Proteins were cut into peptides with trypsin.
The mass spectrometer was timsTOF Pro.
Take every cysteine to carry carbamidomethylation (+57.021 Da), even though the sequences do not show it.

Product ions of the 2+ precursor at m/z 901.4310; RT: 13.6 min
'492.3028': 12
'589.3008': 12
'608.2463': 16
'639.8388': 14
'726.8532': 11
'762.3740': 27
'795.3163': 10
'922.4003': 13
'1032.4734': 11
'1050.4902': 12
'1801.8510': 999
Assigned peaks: y5 (589.30); y12++ (726.85); y13++ (762.37); b5 (608.25); b8 (922.40); b9 (1050.49); b9-H2O (1032.47); parent (1801.85)
Call: FMAEEADKKYDEVAR, 90%
Molecular formula: C78H120N20O27S; Precursor error: +6.8 ppm; Share of listed intensity explained: 97%; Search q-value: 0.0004; Precursor neutral mass: 1800.847 Da